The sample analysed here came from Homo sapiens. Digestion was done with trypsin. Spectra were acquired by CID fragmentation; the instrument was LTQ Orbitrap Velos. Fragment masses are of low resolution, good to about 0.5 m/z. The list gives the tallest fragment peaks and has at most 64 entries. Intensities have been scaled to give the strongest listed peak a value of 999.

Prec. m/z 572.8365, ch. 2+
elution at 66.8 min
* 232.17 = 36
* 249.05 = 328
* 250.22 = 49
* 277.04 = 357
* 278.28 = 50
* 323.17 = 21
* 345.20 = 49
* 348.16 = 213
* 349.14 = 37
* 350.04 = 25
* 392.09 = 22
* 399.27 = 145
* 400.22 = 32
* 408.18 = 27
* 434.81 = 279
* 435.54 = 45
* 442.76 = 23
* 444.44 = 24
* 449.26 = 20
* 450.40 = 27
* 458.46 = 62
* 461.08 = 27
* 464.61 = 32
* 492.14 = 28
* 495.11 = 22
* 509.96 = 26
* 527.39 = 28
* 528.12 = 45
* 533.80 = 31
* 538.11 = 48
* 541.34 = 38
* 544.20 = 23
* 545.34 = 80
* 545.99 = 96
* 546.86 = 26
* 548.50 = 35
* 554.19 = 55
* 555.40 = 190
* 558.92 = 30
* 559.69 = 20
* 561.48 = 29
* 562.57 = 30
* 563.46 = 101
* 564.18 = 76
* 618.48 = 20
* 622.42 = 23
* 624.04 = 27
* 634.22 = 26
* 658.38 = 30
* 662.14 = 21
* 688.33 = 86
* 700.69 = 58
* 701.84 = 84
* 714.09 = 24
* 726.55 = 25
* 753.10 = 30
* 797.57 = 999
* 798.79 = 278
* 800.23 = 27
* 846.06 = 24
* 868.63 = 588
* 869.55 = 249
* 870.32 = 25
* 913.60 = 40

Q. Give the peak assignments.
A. 232.17 y2, 345.20 y3, 458.46 y4, 797.57 y7, 399.27 y7^2, 868.63 y8, 434.81 y8^2, 277.04 b2, 348.16 b3, 913.60 b8, 249.05 a2, 869.55 y8 isotope

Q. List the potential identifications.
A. YLAPELLLGR
Confidence: secure, 99%
Lower-ranked matches: nothing close

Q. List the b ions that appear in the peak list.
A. b2, b3 and b8.

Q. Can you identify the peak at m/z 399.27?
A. m/z 399.27 = y7^2; the last 7 residues (PELLLGR), charge 2+.